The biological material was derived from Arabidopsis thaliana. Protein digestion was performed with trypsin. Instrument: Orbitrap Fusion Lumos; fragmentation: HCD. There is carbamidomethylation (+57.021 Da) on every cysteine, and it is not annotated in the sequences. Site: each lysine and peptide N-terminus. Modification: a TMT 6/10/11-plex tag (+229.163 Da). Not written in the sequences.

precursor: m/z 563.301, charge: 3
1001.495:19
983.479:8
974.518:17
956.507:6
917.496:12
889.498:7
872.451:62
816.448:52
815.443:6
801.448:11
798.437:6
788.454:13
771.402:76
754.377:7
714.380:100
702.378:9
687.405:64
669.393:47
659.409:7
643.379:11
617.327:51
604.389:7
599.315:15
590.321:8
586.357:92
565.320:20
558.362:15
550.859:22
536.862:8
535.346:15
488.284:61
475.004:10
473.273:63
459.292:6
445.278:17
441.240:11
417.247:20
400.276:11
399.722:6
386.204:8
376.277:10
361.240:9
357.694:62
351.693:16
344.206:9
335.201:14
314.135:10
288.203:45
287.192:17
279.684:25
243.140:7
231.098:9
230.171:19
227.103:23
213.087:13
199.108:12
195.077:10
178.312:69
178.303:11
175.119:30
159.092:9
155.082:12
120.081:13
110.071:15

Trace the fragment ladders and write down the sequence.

A neutral mass of 1686.881 Da follows from the precursor at m/z 563.301 with charge 3+.

Series: y; read from: C-terminus; start: water plus a proton (19.018):
y1 175.119: +156.101 = R
y2 288.203: +113.084 = L/I
y3 417.247: +129.044 = E
y4 488.284: +71.037 = A
y5 617.327: +129.043 = E
y6 714.380: +97.053 = P
y7 771.402: +57.022 = G
y8 872.451: +101.049 = T
y9 1001.495: +129.044 = E
From the final y ion to the full peptide (MH+): 686.39 = an unassigned stretch

Beginning at a proton (1.007), read the b ions from the N-terminus:
b1 287.192: +286.185 = G with the terminal +229.16
b2 473.273: +186.081 = W
b3 586.357: +113.084 = L/I
b4 687.405: +101.048 = T
b5 816.448: +129.043 = E
b6 917.496: +101.048 = T
b7 974.518: +57.022 = G

For the matched peptide, GWLTETGPEAELR, the calculated mass is 1686.878 Da. These steps cannot tell L from I.

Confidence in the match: very high
Peaks accounted for: 714.380 (y6+); 586.357 (b3+); 771.402 (y7+); 687.405 (b4+); 473.273 (b2+); 357.694 (y6++); 872.451 (y8+); 488.284 (y4+); 816.448 (b5+); 617.327 (y5+); 669.393 (b4-H2O+); 288.203 (y2+); 175.119 (y1+); 227.103 (PE internal); 417.247 (y3+); 230.171 (tag ion); 1001.495 (y9+); 974.518 (b7+); 287.192 (b1+); 445.278 (a2+); 558.362 (a3+); 599.315 (y5-H2O+); 213.087 (TE-H2O internal); 788.454 (a5+); 917.496 (b6+); 155.082 (GP internal); 199.108 (PE-CO internal); 231.098 (TE internal); 159.092 (immonium W); 983.479 (y9-H2O+); 386.204 (y7++); 659.409 (a4+); 889.498 (a6+); 754.377 (y7-NH3+); 798.437 (b5-H2O+); 956.507 (b7-H2O+)